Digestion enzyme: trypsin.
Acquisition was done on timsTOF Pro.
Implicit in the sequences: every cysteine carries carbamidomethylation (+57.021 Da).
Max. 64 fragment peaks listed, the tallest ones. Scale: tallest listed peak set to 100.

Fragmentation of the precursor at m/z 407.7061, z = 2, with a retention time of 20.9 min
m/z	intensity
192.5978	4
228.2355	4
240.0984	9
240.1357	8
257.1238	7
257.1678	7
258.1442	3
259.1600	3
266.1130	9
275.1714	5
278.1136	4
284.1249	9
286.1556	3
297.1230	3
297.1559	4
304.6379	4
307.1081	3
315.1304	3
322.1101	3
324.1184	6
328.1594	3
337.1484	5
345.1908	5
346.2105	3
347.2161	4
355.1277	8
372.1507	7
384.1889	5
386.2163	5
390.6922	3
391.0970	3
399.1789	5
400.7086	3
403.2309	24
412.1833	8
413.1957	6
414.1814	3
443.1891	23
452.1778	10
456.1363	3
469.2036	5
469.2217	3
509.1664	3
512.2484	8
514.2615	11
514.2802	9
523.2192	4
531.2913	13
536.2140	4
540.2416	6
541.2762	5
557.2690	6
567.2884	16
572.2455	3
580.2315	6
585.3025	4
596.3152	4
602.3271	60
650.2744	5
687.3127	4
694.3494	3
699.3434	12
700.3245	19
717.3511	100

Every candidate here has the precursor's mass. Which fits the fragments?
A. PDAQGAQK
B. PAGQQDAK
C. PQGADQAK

Select A (PDAQGAQK).

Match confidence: 99%
Assignments:
- internal AQG, 257.1238
- y2-NH3, 258.1442
- b3-H2O, 266.1130
- y2, 275.1714
- b3, 284.1249
- internal DAQ, 315.1304
- internal AQGA, 328.1594
- y3, 346.2105
- internal DAQG, 372.1507
- a4, 384.1889
- y4, 403.2309
- b4, 412.1833
- b5-NH3, 452.1778
- b5, 469.2036
- a6, 512.2484
- y5-NH3, 514.2615
- b6-NH3, 523.2192
- y5, 531.2913
- b6, 540.2416
- y6-NH3, 585.3025
- y6, 602.3271
- y7-H2O, 699.3434
- y7-NH3, 700.3245
- y7, 717.3511